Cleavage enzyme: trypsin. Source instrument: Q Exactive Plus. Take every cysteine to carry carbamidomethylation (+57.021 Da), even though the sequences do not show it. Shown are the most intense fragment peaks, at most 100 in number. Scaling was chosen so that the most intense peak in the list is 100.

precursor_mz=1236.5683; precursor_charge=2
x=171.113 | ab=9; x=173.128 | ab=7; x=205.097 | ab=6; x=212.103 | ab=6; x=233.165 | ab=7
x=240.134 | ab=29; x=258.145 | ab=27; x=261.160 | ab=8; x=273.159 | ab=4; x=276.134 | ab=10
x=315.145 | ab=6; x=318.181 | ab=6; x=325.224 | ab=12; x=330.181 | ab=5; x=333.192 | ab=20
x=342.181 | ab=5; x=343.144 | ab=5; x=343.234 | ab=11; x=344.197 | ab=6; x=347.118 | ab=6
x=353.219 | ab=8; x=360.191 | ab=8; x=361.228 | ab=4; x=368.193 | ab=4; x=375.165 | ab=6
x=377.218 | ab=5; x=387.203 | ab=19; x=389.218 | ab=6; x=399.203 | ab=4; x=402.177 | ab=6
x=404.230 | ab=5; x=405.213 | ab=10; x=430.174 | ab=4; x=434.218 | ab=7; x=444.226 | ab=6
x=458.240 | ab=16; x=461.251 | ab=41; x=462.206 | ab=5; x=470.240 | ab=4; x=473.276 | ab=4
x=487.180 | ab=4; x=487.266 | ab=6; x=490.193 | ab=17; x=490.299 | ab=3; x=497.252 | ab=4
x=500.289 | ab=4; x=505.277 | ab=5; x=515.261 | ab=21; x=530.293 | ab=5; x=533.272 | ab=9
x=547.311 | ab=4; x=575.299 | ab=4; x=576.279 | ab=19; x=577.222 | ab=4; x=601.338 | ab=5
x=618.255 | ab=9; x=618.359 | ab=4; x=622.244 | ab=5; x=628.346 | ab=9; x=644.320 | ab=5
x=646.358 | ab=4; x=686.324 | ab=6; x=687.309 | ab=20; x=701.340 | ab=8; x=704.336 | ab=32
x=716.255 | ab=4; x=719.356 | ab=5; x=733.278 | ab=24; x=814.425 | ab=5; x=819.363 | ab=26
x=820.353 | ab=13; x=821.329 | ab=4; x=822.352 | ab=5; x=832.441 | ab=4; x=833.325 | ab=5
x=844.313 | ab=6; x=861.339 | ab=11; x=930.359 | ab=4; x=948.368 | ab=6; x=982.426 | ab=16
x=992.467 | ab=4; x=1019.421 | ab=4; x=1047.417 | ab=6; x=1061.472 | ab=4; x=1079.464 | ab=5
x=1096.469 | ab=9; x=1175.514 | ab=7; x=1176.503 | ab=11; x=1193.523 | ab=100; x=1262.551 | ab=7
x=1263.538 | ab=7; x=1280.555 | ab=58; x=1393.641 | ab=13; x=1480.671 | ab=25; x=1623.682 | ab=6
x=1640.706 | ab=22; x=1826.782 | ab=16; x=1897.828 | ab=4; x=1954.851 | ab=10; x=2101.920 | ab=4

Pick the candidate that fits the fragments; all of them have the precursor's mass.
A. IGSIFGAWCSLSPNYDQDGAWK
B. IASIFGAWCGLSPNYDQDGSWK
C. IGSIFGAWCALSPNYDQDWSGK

Answer: A, IGSIFGAWCSLSPNYDQDGAWK. How many b and y ions does each candidate match? 22 for A, 1 for B and 11 for C.

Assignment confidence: near certain
Peak annotations:
- y10, 1193.523
- y11, 1280.555
- y4, 461.251
- y6, 704.336
- b3-H2O, 240.134
- b3, 258.145
- y7, 819.363
- y13, 1480.671
- internal-PNYDQD, 733.278
- y14, 1640.706
- y6-NH3, 687.309
- y2, 333.192
- y5, 576.279
- y3-NH3, 387.203
- internal-PNYD, 490.193
- y8, 982.426
- y15, 1826.782
- y12, 1393.641
- y10-NH3, 1176.503
- internal-GSIF, 405.213
- internal-FGA, 276.134
- y17, 1954.851
- internal-PNYDQ, 618.255
- y9, 1096.469
- b7-H2O, 628.346
- b2, 171.113
- b4-H2O, 353.219
- internal-IF, 261.160
- y10-H2O, 1175.514
- internal-IF-CO, 233.165
- y11-NH3, 1263.538
- y11-H2O, 1262.551
- y4-NH3, 444.226
- internal-WC, 347.118
- internal-IFG, 318.181
- y6-H2O, 686.324
- y14-NH3, 1623.682
- internal-PN, 212.103
- internal-GAW, 315.145
- internal-IFGA, 389.218
- internal-FG, 205.097
- internal-PNY, 375.165
- b8-H2O, 814.425
- y3, 404.230
- b9, 992.467
- a7, 618.359
- internal-DGAW, 430.174
- y18, 2101.920
- y16, 1897.828
- b8, 832.441
- b7, 646.358
- b5-H2O, 500.289